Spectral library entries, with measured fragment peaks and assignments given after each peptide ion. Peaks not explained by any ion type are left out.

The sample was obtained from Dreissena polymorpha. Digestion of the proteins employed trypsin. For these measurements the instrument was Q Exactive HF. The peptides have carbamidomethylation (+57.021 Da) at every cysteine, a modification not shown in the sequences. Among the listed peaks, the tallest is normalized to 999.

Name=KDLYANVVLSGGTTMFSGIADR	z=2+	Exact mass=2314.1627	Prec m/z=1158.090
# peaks
175.12 (rel. 254) [y1]
226.12 (rel. 278) [b2-H2O]
244.13 (rel. 126) [b2]
277.16 (rel. 27) [int LY]
285.15 (rel. 31) [int ANV]
290.15 (rel. 32) [y2]
315.17 (rel. 58) [int LSGG]
339.20 (rel. 155) [b3-H2O]
349.15 (rel. 53) [int YAN]
357.21 (rel. 105) [b3]
361.18 (rel. 83) [y3]
384.22 (rel. 30) [int ANVV]
392.18 (rel. 50) [int DLY]
448.22 (rel. 58) [int YANV]
462.23 (rel. 28) [int LYAN]
463.22 (rel. 44) [int DLYA]
492.28 (rel. 81) [a4]
502.27 (rel. 51) [b4-H2O]
520.28 (rel. 103) [b4]
531.29 (rel. 65) [y5]
563.32 (rel. 46) [a5]
573.30 (rel. 33) [b5-H2O]
591.31 (rel. 148) [b5]
601.30 (rel. 28) [y6-NH3]
618.33 (rel. 85) [y6]
688.33 (rel. 153) [b6-NH3]
705.36 (rel. 98) [b6]
765.39 (rel. 85) [y7]
776.43 (rel. 115) [a7]
786.42 (rel. 33) [b7-H2O]
787.40 (rel. 144) [b7-NH3]
804.43 (rel. 234) [b7]
875.49 (rel. 44) [a8]
896.43 (rel. 50) [y8]
903.50 (rel. 188) [b8]
997.48 (rel. 68) [y9]
1016.58 (rel. 107) [b9]
1098.52 (rel. 60) [y10]
1103.60 (rel. 57) [b10]
1149.07 (rel. 35) [precursor-H2O^2]
1155.55 (rel. 159) [y11]
1212.57 (rel. 519) [y12]
1299.60 (rel. 818) [y13]
1394.68 (rel. 36) [y14-H2O]
1395.68 (rel. 43) [y14-H2O isotope]
1412.68 (rel. 949) [y14]
1493.74 (rel. 56) [y15-H2O]
1511.76 (rel. 999) [y15]
1610.82 (rel. 260) [y16]
1707.84 (rel. 34) [y17-NH3]
1724.87 (rel. 328) [y17]
1795.91 (rel. 283) [y18]
1958.96 (rel. 113) [y19]
2072.03 (rel. 30) [y20]
2187.08 (rel. 35) [y21]
Confidence: 0.99